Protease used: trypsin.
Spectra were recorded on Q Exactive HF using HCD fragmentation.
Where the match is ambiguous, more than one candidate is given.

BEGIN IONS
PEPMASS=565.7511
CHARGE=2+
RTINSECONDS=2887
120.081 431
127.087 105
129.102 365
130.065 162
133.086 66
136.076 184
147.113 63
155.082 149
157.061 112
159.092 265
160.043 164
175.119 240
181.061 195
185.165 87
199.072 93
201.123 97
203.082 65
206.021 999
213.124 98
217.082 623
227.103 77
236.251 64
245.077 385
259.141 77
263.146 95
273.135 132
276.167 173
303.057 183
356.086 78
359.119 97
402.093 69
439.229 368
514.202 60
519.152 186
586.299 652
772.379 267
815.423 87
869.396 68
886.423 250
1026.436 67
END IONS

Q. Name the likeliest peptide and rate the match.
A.
  DENWFYTR: 99%

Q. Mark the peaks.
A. [(120.081, "imm. F"), (136.076, "imm. Y"), (159.092, "imm. W"), (175.119, "y1"), (217.082, "a2"), (245.077, "b2"), (259.141, "y2-NH3"), (276.167, "y2"), (359.119, "b3"), (439.229, "y3"), (586.299, "y4"), (772.379, "y5"), (869.396, "y6-NH3"), (886.423, "y6")]